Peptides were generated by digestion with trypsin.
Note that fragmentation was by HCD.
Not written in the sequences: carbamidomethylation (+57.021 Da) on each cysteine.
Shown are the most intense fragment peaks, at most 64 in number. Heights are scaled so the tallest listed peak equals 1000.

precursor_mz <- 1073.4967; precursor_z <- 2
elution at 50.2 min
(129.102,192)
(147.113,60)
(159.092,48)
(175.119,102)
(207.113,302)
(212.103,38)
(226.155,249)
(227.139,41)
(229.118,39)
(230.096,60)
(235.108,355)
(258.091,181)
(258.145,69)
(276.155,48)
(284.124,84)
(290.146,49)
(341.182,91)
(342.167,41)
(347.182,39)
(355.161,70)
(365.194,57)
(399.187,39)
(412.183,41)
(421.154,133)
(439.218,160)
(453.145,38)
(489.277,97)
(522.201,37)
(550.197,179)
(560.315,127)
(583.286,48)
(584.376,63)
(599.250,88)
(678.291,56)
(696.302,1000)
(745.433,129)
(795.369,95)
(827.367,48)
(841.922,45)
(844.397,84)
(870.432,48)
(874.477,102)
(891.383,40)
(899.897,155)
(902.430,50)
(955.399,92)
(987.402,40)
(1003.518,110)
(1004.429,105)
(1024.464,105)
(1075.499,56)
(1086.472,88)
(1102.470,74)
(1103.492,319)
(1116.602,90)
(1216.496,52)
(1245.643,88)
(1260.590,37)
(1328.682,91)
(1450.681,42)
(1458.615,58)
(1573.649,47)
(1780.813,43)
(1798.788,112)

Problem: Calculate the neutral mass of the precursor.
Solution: 2144.979 Da; that is (m/z − 1.00728) times 2.

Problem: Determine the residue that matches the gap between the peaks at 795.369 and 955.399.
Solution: It works out to 160.030, which fits cysteine (C) with carbamidomethylation (residue mass 160.031).

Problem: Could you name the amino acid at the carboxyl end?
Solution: Lysine, K.

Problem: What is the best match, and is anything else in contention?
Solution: {"SFIPKDNQNFCVPCYEK": 0.90}

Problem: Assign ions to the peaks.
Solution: y1 = 147.113, y2 = 276.155, y3 = 439.218, y4 = 599.250, y5 = 696.302, y6 = 795.369, y7 = 955.399, y8 = 1102.470, y11 = 1458.615, y12 = 1573.649, y14 = 1798.788, y14(2+) = 899.897, b2 = 235.108, b12 = 1450.681, y1-H2O = 129.102, y2-H2O = 258.145, y5-H2O = 678.291, y14-NH3(2+) = 891.383, a2 = 207.113, int PK = 226.155, int PC-CO = 230.096, int PC = 258.091, int PKD = 341.182, int PCY = 421.154, int CYE = 453.145, int PCYE = 550.197, int PKDNQ = 583.286

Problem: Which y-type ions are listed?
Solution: y1, y2, y3, y4, y5, y6, y7, y8, y11, y12 and y14.

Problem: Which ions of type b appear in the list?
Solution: b2 and b12.

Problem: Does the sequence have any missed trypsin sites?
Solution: n = 1; after K5.